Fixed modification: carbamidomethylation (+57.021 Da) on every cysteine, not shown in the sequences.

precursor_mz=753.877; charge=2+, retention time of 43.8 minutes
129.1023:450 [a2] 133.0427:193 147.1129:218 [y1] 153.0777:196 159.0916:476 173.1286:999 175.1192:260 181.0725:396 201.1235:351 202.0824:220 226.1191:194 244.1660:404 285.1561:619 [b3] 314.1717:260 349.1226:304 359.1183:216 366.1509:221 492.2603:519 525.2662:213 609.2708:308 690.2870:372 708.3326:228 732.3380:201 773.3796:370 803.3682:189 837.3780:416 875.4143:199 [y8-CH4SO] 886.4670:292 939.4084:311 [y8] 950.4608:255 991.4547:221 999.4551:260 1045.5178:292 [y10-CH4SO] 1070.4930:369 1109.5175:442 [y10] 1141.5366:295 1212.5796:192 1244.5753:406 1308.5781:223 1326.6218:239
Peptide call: VGQLGLSM(+15.99)TDDQVK
Assignment confidence: 90%
Chemical formula: C62H107N17O24S
Calculated mass: 1505.7396 Da
Cleavages seen: 4 of 13
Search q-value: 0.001
From protein: homocitrate synthase (LYS21, A0ABP0C271)

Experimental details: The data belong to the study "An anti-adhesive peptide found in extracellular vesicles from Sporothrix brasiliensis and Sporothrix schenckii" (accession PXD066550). Sample source (organism): Sporothrix sp. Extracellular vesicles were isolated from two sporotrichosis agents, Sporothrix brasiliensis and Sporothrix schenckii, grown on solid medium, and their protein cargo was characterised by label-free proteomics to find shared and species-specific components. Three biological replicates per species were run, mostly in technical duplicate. EVs lyophilized, bead-lysed in 8 M urea, reduced (DTT), alkylated (iodoacetamide), trypsin-digested, stage-tip desalted; nanoLC C18 90-min gradient on Orbitrap Exploris 480, DDA with HCD. Peptides were produced with trypsin as the protease. Fragmentation was carried out by HCD, with Orbitrap Exploris 480 as the instrument.